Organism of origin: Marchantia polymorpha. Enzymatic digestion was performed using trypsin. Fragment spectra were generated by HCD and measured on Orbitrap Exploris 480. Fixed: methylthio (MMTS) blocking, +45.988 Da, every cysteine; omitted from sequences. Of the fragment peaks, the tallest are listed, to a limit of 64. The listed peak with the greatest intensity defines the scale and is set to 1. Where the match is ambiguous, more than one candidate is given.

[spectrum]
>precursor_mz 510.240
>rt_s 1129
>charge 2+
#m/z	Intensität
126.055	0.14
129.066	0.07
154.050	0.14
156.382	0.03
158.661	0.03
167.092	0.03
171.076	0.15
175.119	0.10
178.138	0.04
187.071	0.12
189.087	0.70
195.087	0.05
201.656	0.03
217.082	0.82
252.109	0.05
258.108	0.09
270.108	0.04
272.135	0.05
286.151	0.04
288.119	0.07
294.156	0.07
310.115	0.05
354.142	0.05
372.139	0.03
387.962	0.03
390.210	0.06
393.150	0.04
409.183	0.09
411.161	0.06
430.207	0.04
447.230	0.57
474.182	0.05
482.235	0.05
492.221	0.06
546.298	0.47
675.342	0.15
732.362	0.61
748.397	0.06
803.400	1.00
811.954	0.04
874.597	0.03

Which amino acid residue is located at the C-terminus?
Arginine (R)

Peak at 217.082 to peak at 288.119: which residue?
It works out to 71.037, which fits alanine (A) (residue mass 71.037).

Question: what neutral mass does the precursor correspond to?
Neutral mass = 2 × (m/z − 1.00728) = 1018.465 Da.

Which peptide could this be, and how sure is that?
SEAGEVGSGAR
Match probability: 99%
Other possibilities: -

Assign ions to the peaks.
175.12 → y1
390.21 → y4
447.23 → y5
546.30 → y6
675.34 → y7
732.36 → y8
803.40 → y9
217.08 → b2
288.12 → b3
474.18 → b5
286.15 → y3-NH3
430.21 → y5-NH3
270.11 → b3-H2O
189.09 → a2
129.07 → int AG
187.07 → int GE
258.11 → int EAG